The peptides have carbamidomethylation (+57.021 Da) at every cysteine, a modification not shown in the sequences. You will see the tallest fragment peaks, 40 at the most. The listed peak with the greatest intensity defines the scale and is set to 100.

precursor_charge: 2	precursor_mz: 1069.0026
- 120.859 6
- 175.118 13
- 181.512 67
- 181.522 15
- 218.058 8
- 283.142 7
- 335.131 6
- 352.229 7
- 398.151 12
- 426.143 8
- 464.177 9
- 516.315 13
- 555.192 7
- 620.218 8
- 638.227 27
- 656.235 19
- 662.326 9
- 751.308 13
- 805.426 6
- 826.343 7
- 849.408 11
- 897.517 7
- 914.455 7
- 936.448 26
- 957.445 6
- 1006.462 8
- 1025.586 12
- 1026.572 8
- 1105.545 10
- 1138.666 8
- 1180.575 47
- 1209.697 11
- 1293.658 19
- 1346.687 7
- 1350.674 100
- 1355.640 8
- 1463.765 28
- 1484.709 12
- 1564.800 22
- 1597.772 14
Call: EPGCETIGLLMSSMDDLIR, 99%
Elemental formula: C88H149N23O32S3
Theoretical neutral mass: 2135.9901 Da
Intensity explained: 53%
Taxon: Homo sapiens
Observed mass: 2135.991 Da
Residues whose order the peaks leave open: E1-E5, L10-M11, S13-D15, D16-I18
Matched peaks:
175.118,y1
218.058,int. GC
426.143,b4-H2O
516.315,y4
555.192,b5-H2O
656.235,b6-H2O
826.343,b8-H2O
849.408,y7
936.448,y8
957.445,b9
1180.575,y10
1293.658,y11
1350.674,y12
1463.765,y13
1564.800,y14

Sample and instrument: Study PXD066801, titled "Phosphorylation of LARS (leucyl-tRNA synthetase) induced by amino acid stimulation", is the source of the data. The sample was taken from Homo sapiens. The study asks which post-translational modifications leucyl-tRNA synthetase (LARS) acquires when cells are stimulated with amino acids, linked to its lysosomal, mTORC1-activating role. FLAG-tagged LARS expressed in HEK293T cells was affinity-purified after 24 h amino acid starvation or after 1 h amino acid restimulation, and the LARS gel band was analysed for phosphorylation. The sample: strain: HEK293T; material: cells; genotype: overexpression of FLAG-tagged LARS; extract: anti-FLAG affinity purification, in-gel digest of LARS band. Enzyme: trypsin. The mass spectrometer was Orbitrap Eclipse.